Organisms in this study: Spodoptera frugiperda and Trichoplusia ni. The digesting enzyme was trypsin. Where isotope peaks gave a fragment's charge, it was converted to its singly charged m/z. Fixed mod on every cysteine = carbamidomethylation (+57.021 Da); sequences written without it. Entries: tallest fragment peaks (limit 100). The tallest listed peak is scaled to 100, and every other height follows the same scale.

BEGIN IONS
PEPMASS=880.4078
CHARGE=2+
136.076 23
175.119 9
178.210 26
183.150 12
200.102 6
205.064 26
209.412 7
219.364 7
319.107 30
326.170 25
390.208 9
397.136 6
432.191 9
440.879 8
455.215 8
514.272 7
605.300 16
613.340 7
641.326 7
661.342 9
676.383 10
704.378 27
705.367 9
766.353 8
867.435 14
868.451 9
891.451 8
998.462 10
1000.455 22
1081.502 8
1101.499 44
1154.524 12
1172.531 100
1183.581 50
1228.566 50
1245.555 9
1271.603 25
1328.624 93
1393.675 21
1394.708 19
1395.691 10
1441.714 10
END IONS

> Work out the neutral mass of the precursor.
1758.801 Da [(m/z − 1.00728) × 2].

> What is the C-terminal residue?
Arginine, written R.

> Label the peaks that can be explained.
y_1	175.119
y_3	390.208
y_6	766.353
y_8	1000.455
y_9	1101.499
y_10	1172.531
y_11	1271.603
y_12	1328.624
y_13	1441.714
b_2	205.064
b_3	319.107
b_4	432.191
y_10-H2O	1154.524

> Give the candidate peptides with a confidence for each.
{"M(ox)GNLGVATSFFNDTNR": "99%"}